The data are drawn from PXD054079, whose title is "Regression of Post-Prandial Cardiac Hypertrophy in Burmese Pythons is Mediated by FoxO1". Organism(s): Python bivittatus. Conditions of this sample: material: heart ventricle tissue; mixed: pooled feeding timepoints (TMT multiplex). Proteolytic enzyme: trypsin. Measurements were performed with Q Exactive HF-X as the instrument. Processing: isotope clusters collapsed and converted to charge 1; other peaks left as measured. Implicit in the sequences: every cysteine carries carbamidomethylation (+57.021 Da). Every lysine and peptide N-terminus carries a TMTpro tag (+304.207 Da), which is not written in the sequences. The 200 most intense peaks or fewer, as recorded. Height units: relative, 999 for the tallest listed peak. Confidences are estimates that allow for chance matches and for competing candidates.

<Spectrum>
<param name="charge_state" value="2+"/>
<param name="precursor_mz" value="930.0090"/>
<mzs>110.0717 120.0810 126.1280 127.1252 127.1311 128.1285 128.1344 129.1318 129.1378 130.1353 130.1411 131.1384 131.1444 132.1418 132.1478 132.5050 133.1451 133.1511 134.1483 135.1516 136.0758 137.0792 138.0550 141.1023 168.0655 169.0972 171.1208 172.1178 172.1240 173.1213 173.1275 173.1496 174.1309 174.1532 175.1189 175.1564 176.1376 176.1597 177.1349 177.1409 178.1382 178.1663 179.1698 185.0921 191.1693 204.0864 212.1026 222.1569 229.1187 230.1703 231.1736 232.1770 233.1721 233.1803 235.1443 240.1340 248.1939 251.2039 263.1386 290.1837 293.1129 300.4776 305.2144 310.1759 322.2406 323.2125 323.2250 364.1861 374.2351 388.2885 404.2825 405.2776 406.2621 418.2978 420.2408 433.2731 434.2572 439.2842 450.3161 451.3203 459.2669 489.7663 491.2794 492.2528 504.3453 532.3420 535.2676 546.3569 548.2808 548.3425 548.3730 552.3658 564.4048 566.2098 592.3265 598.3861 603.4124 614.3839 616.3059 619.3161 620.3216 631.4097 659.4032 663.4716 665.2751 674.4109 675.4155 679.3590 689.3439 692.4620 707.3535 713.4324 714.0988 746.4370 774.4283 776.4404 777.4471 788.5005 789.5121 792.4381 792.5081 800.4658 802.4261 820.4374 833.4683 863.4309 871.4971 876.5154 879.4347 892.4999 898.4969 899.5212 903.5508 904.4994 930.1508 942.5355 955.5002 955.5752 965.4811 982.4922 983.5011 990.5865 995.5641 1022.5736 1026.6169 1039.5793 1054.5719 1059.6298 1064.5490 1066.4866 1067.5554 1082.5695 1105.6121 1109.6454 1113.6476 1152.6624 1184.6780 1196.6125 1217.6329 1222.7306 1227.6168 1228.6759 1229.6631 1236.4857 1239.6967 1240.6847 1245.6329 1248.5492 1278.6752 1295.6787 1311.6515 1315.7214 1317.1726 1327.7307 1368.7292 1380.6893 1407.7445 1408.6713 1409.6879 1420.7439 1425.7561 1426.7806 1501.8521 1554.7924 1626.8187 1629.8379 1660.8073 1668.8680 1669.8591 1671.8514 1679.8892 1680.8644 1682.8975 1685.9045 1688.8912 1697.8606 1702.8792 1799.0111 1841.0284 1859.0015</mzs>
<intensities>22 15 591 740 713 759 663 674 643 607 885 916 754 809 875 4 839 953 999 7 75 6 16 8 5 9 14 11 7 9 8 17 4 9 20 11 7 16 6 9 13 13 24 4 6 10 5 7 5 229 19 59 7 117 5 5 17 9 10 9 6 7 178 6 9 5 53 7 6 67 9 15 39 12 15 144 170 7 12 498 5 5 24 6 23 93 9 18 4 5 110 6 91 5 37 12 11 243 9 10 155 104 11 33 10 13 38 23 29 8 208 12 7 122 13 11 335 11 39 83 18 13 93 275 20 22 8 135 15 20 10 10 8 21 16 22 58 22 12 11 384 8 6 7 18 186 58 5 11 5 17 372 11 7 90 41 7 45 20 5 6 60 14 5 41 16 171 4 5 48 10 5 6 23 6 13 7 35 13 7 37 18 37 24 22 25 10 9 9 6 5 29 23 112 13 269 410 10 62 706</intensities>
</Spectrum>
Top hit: EGESIYVYYK
Posterior probability: 99%
Mods: only the fixed ones
Elemental formula: C75[13C]14H133N13[15N]4O25
Precursor mass error: +1.3 ppm
Bonds covered: 9 of 9
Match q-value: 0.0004
Species: Python bivittatus
Ions assigned:
451.3203	y1+ +K
614.3839	y2+ +Y
777.4471	y3+ +Y
876.5154	y4+ +V
1039.5793	y5+ +Y
1152.6624	y6+ +I
1239.6967	y7+ +S
1368.7292	y8+ +E
1425.7561	y9+ +G
434.2572	b1+ +E
491.2794	b2+ +G
620.3216	b3+ +E
707.3535	b4+ +S
820.4374	b5+ +I
983.5011	b6+ +Y
1082.5695	b7+ +V
1245.6329	b8+ +Y
1407.7445	y9-H2O+
689.3439	b4-H2O+
802.4261	b5-H2O+
1064.5490	b7-H2O+
1227.6168	b8-H2O+
406.2621	a1+
592.3265	a3+
679.3590	a4+
792.4381	a5+
955.5002	a6+
1054.5719	a7+
1217.6329	a8+
1859.0015	precursor+
235.1443	int(YV-CO)
263.1386	int(YV)
364.1861	int(SIY)
136.0758	imm Y
305.2144	cleaved tag
126.1280	reporter ion
127.1252	reporter ion
127.1311	reporter ion
128.1285	reporter ion
128.1344	reporter ion
129.1318	reporter ion
129.1378	reporter ion
130.1353	reporter ion
130.1411	reporter ion
131.1384	reporter ion
131.1444	reporter ion
132.1418	reporter ion
132.1478	reporter ion
133.1451	reporter ion
133.1511	reporter ion
134.1483	reporter ion
135.1516	reporter ion
137.0792	imm Y iso1